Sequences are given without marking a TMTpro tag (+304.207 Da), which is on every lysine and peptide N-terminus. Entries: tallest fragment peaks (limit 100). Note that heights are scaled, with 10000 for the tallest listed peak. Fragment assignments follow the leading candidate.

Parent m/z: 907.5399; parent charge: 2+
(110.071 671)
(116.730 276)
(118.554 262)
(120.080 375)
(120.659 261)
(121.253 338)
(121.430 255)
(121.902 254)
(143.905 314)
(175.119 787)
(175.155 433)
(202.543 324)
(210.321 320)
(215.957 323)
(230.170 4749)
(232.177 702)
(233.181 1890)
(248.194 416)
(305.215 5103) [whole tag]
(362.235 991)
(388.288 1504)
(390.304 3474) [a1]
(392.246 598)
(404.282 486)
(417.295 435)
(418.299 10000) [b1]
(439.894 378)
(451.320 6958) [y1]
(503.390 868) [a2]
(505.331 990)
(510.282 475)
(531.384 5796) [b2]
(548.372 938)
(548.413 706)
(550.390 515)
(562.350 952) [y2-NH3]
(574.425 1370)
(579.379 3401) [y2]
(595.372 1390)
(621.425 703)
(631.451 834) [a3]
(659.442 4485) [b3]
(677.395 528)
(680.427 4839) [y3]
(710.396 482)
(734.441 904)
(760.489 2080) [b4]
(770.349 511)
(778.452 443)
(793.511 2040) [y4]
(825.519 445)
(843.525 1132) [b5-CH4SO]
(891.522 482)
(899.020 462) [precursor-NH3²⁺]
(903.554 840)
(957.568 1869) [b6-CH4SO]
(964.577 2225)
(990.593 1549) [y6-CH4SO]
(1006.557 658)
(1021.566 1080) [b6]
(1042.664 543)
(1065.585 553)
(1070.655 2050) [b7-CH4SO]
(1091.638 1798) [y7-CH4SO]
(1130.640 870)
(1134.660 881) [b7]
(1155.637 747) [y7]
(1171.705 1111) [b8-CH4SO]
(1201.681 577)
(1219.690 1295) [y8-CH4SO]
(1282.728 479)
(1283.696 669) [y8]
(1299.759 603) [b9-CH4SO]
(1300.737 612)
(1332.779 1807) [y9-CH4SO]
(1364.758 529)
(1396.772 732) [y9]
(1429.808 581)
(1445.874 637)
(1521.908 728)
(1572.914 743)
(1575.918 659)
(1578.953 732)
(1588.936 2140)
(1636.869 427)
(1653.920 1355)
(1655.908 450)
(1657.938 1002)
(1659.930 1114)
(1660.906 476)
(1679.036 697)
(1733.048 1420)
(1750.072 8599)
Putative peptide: LLQTM[+15.9949]NLTQK, 0.99
Modifications: oxidation on M5
Backbone bonds with an ion: 8 of 9
Source protein: WASH complex subunit 4 (Washc4, Q3UMB9)
Protein positions: 1102-1111
Protein's organism: Mus musculus

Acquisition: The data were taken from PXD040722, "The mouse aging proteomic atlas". Organism(s): Mus musculus. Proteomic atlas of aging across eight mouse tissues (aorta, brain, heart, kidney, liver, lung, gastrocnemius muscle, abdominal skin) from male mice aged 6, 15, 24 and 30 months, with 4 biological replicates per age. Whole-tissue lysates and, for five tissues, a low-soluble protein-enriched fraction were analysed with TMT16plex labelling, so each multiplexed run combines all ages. The sample: strain: C57BL/6J; genotype: wild type; mixed in run: ages 6, 15, 24 and 30 months. The digesting enzyme was trypsin. Data were collected on Orbitrap Fusion Lumos.